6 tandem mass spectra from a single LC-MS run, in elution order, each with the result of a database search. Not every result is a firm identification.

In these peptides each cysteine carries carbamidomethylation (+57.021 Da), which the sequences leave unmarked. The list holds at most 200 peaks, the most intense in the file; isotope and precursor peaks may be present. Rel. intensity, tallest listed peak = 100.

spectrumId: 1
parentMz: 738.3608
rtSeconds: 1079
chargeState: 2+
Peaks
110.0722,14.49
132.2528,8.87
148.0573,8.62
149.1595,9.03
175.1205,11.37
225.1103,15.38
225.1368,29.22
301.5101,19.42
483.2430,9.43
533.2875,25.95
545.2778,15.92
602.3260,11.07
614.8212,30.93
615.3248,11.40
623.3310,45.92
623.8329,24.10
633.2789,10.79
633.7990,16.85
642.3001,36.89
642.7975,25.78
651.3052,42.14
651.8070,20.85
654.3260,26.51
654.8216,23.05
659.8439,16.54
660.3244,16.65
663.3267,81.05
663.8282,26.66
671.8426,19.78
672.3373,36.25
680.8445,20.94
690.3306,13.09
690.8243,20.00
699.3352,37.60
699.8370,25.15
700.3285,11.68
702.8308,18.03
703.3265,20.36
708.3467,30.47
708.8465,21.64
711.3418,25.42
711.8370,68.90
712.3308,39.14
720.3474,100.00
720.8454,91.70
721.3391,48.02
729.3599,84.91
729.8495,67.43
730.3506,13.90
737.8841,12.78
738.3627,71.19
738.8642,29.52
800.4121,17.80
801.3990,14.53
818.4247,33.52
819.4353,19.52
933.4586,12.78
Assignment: none found

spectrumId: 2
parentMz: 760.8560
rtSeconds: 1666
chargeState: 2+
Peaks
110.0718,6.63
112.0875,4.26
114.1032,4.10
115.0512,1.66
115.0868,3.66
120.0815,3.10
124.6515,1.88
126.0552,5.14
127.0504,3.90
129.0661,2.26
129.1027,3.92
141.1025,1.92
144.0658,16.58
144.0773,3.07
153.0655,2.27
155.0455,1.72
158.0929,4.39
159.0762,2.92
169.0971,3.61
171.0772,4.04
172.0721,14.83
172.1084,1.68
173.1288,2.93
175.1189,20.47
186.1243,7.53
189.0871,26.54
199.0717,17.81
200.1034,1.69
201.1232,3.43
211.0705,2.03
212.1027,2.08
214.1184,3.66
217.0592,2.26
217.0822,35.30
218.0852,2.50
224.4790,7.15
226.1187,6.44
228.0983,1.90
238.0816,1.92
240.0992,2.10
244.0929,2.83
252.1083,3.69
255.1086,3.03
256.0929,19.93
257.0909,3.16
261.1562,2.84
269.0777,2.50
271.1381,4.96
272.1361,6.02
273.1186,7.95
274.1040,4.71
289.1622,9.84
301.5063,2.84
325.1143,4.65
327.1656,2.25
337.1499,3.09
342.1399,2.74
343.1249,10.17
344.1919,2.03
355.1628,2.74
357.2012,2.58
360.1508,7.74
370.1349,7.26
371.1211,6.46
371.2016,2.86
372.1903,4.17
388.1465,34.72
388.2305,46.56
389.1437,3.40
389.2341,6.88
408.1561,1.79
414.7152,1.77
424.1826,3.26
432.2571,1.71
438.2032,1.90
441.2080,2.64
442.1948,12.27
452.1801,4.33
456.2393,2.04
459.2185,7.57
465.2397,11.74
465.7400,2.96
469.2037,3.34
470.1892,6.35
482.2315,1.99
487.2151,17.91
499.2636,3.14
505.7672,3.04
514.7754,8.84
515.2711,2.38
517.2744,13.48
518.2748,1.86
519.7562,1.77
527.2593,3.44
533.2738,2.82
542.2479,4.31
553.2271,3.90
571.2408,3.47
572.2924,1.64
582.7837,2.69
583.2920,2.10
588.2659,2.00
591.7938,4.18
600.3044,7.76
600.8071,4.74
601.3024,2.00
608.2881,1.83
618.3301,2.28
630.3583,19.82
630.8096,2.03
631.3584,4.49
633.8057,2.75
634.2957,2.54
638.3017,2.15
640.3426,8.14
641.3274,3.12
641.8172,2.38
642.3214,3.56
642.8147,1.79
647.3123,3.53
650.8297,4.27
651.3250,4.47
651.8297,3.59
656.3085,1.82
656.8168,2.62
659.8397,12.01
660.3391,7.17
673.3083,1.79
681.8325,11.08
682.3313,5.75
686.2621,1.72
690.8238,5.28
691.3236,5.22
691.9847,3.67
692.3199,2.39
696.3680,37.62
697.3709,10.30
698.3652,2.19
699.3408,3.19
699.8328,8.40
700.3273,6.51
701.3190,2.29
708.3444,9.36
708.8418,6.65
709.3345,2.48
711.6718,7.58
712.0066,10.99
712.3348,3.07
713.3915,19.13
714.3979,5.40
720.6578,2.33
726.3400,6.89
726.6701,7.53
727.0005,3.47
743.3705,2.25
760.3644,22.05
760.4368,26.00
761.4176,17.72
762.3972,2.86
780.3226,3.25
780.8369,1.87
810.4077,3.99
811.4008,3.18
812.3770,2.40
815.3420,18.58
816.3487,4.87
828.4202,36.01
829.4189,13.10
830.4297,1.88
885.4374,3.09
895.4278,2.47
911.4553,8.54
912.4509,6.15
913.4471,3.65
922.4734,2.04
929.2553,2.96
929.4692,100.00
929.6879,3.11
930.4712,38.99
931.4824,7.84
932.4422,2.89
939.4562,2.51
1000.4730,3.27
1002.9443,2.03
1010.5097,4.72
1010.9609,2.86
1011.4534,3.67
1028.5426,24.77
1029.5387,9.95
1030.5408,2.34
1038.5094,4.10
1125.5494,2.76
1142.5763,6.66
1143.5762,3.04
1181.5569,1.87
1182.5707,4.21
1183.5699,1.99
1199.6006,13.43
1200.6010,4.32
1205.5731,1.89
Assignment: unassigned

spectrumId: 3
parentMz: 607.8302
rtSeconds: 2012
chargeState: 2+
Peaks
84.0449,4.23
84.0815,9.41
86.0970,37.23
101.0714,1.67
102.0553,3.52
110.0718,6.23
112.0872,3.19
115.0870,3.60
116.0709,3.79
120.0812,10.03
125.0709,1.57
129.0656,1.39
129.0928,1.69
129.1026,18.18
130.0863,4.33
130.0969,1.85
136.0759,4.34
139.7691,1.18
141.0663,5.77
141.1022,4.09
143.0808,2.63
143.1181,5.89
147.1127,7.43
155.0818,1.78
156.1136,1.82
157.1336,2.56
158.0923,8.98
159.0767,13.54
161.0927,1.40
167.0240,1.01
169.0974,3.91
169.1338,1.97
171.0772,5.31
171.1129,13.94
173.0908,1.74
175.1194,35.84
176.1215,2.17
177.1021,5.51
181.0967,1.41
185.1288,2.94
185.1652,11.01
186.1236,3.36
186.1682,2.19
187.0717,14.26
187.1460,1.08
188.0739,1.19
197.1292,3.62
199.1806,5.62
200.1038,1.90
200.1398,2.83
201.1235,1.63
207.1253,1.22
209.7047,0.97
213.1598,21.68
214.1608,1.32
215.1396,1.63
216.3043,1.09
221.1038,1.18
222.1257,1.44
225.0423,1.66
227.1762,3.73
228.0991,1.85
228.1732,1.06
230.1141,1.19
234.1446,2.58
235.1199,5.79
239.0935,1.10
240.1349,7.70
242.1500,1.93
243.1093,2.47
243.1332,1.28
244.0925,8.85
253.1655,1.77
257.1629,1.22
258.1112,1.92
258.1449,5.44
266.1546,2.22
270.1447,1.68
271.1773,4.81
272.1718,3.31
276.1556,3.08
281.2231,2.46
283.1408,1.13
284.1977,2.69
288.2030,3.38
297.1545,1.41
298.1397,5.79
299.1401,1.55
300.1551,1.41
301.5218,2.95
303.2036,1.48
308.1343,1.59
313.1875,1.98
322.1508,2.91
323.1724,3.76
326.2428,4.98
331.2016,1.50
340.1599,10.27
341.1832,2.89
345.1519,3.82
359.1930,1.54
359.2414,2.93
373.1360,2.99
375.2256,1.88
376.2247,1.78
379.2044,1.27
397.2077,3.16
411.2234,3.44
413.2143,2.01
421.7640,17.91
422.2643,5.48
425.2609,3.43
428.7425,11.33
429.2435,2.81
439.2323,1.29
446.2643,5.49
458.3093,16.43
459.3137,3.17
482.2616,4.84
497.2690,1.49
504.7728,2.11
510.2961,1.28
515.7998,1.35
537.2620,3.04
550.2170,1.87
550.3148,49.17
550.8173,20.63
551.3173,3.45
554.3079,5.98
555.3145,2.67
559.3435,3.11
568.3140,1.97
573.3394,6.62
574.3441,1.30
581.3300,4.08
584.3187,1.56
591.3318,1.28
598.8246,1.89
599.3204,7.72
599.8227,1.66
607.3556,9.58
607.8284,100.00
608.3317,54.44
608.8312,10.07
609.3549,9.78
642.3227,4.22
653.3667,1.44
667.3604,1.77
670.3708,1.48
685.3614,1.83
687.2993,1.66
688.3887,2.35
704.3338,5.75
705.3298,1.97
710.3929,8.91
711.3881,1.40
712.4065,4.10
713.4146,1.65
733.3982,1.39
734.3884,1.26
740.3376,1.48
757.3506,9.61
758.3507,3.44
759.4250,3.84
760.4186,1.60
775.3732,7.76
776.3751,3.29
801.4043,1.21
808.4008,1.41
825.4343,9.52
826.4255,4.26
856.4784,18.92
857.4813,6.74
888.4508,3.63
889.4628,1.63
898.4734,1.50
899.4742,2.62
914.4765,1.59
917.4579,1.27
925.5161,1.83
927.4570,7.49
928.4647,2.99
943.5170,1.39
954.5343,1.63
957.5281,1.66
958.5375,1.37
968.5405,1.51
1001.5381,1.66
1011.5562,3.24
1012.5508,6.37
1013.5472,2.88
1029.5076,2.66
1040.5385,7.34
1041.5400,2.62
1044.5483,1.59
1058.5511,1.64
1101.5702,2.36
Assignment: none found
Several fragments fit a peptide of similar m/z: ADGFDGVEHLR, charge 2, m/z 608.29; its peaks: y1 175.1194, b2 187.0717, b3 244.0925, y2 288.2030, y3 425.2609, y4 554.3079, y6 710.3929, y9 1029.5076

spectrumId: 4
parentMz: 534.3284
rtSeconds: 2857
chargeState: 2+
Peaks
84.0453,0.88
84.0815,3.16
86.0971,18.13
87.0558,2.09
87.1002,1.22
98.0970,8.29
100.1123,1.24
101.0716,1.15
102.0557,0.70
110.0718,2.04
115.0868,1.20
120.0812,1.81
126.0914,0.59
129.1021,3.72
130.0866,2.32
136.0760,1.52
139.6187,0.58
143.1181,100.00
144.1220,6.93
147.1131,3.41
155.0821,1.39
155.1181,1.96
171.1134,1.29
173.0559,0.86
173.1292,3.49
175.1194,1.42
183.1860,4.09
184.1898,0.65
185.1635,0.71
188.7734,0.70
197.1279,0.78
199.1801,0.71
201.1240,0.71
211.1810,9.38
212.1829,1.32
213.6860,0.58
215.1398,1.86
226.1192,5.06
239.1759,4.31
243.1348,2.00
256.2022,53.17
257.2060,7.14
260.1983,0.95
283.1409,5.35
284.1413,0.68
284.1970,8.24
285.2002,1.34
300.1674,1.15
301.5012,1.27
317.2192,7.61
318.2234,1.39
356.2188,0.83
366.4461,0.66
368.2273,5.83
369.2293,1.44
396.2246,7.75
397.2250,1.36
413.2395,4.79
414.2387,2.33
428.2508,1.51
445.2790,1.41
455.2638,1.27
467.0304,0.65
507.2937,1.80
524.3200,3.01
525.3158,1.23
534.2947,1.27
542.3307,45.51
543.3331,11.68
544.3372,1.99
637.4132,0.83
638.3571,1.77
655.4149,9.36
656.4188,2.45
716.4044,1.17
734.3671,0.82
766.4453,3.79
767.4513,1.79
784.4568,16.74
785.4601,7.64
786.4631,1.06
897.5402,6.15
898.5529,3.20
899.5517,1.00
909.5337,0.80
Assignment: no confident match

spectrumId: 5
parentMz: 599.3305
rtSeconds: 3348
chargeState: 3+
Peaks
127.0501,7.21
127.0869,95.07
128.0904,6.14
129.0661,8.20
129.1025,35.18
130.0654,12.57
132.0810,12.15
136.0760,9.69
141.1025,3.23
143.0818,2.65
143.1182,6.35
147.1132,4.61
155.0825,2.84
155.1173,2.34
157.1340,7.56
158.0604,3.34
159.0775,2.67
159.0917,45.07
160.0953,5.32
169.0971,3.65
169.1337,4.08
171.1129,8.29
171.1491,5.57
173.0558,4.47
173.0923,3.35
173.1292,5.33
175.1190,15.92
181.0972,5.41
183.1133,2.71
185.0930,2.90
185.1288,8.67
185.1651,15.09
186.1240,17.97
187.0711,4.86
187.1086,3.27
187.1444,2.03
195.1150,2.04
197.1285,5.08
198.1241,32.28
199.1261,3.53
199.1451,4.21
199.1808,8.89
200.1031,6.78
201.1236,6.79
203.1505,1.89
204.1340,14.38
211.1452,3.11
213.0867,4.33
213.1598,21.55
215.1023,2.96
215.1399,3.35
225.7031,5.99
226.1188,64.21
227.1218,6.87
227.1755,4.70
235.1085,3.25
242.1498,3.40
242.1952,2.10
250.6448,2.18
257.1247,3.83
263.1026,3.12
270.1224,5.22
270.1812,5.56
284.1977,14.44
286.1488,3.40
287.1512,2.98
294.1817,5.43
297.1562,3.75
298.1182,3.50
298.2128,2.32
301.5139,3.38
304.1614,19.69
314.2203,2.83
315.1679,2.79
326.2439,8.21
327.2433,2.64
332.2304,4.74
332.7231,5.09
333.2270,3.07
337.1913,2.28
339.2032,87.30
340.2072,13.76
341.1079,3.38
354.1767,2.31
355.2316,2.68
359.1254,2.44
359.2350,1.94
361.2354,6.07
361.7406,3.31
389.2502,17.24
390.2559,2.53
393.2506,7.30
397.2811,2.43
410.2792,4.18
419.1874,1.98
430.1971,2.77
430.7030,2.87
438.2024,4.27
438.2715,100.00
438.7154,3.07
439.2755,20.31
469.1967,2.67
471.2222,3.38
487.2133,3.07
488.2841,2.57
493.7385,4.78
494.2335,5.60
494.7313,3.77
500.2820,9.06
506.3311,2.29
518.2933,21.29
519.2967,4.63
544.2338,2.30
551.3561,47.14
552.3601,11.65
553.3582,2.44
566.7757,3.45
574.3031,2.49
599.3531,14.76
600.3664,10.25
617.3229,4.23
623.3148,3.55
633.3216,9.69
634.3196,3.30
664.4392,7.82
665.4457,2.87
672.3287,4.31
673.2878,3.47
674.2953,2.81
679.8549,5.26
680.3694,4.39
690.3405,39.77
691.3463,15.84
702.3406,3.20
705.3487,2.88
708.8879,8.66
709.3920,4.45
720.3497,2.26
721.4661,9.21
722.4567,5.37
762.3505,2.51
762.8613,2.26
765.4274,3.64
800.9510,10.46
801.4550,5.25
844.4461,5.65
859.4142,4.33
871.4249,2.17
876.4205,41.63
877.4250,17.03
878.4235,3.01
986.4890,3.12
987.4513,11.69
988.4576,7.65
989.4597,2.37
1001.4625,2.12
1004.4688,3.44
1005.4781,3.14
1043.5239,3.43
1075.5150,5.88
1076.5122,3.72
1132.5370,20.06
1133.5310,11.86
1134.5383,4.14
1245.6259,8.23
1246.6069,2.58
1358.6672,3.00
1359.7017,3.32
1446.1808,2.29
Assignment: no reliable match

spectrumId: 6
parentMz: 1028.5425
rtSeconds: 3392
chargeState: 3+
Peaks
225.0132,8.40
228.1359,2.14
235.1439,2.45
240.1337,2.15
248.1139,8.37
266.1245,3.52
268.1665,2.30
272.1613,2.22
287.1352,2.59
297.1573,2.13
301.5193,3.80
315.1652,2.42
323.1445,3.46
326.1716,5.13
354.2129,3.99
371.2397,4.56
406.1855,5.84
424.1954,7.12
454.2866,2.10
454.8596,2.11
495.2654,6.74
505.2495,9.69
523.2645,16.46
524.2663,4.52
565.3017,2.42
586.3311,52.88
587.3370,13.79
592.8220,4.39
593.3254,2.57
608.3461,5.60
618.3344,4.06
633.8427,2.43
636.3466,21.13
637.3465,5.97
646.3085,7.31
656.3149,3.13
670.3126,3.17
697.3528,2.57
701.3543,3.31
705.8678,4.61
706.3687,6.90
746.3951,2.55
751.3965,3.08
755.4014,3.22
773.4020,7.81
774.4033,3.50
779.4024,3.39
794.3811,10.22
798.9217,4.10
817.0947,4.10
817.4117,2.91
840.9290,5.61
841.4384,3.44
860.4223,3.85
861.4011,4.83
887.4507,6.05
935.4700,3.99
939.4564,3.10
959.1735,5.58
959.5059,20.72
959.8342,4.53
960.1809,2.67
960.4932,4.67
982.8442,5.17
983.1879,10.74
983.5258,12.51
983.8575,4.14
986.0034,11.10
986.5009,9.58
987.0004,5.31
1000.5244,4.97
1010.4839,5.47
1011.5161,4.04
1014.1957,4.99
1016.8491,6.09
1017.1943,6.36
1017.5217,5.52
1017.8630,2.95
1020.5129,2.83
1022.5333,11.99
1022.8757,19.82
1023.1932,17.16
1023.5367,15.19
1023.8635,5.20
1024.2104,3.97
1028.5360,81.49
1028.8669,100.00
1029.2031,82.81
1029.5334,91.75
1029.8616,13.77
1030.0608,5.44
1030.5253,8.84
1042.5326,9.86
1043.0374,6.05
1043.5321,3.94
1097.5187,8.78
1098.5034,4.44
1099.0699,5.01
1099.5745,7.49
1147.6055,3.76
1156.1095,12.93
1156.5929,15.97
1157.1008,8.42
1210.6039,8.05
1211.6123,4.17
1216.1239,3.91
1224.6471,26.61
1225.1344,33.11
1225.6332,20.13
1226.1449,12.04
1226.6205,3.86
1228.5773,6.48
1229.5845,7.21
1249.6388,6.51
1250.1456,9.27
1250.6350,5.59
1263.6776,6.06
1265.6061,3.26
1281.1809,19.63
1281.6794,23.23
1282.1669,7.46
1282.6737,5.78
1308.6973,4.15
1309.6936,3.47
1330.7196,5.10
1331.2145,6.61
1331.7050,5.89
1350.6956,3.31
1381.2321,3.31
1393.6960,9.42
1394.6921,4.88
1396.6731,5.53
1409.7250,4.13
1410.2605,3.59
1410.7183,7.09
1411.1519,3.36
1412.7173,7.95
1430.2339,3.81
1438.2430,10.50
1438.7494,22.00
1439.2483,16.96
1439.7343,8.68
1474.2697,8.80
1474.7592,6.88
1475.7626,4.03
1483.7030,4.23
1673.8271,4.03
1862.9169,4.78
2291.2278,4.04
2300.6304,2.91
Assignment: unidentified

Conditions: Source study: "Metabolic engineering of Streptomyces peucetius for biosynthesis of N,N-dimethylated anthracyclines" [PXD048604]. The sample was prepared from Streptomyces peucetius subsp. caesius. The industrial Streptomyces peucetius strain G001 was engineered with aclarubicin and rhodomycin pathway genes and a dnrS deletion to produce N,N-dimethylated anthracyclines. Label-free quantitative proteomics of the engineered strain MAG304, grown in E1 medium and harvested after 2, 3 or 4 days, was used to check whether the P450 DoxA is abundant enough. The peptides come from proteins digested with trypsin. Acquired on Q Exactive HF with HCD.